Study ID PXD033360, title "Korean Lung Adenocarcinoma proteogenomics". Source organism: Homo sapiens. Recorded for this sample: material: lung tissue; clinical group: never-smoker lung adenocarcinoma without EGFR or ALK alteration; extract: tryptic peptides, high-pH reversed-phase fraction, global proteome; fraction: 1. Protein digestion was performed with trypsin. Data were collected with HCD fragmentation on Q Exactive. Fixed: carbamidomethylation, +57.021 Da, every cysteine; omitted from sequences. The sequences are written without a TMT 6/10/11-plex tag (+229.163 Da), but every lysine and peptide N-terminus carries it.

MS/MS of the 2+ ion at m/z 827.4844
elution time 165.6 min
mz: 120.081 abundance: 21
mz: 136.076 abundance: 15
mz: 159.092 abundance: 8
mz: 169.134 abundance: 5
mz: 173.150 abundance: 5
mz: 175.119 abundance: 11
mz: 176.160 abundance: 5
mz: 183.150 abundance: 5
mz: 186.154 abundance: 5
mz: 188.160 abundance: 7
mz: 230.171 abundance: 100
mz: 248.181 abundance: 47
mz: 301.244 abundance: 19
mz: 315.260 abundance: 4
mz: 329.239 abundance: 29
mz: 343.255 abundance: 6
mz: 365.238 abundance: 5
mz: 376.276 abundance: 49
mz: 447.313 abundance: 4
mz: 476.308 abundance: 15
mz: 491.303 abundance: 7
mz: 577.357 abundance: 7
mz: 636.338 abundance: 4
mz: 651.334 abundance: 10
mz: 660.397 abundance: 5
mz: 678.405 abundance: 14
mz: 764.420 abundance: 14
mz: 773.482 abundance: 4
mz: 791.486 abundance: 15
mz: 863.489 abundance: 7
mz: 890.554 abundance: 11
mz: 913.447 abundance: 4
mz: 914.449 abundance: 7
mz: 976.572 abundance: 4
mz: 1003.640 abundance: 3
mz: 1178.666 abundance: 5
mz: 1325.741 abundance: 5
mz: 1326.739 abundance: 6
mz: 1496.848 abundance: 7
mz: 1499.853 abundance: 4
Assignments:
- immonium F, 120.081
- cleaved tag, 230.171
- a1, 301.244
- b1, 329.239
- y1, 376.276
- b2, 476.308
- y2, 491.303
- b3, 577.357
- y3, 651.334
- b4-H2O, 660.397
- b4, 678.405
- y4, 764.420
- b5-H2O, 773.482
- b5, 791.486
- y5, 863.489
- b6, 890.554
- y6, 976.572
- b7, 1003.640
- y8, 1178.666
- y9, 1325.741
- y9 isotope, 1326.739
Proposed sequence: VFTTLVLCDK
Confidence: firm
Modifications: only the fixed ones; Precursor mass error: -2.1 ppm; Share of listed intensity explained: 69%; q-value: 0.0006; Source protein: Superkiller complex protein 2 (SKIC2, Q15477); Measured neutral mass: 1652.954 Da; Residues whose order the peaks leave open: none